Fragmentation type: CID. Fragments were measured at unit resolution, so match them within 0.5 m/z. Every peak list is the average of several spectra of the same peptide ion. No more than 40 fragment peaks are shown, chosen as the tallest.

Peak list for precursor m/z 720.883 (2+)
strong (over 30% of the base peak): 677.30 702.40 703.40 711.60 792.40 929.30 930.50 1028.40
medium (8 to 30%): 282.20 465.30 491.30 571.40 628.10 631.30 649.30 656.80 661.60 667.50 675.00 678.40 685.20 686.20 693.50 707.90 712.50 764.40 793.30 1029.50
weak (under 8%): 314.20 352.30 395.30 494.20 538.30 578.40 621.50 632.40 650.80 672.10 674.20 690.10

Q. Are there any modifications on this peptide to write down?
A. Nope.

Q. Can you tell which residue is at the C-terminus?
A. R, that is, arginine.

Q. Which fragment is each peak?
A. 491.30 y4 | 677.30 y5 +W | 792.40 y6 +D | 929.30 y7 +H | 465.30 y7++ | 1028.40 y8 +V | 571.40 y9++ +L | 628.10 y10++ +L | 649.30 b6 | 764.40 b7 +D | 282.20 b3-H2O | 395.30 b4-H2O | 494.20 b5-H2O | 631.30 b6-H2O | 621.50 a6 | 711.60 precursor-H2O++ | 678.40 y5 isotope | 793.30 y6 isotope | 1029.50 y8 isotope

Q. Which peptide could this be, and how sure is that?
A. VSLLVHDWTTNR (prob. 0.99)